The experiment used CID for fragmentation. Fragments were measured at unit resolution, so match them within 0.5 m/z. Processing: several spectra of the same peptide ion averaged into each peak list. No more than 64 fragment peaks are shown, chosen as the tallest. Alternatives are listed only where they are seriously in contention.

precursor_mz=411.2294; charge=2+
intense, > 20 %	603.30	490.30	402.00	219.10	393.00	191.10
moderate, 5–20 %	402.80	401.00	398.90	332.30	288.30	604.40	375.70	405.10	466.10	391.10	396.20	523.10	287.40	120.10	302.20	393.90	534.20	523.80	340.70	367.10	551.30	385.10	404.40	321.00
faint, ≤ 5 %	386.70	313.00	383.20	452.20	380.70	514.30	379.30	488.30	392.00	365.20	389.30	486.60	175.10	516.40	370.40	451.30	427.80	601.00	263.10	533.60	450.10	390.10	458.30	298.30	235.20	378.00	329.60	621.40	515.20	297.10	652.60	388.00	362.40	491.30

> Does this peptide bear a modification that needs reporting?
Negative.

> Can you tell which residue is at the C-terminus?
Arginine, symbol R.

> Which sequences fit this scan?
AFISDLR (prob. 99%)

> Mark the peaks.
175.10 y1, 288.30 y2, 490.30 y4, 603.30 y5, 375.70 y6²⁺, 219.10 b2, 332.30 b3, 534.20 b5, 191.10 a2, 402.00 prec-H2O²⁺, 120.10 immonium F, 491.30 y4 13C, 604.40 y5 13C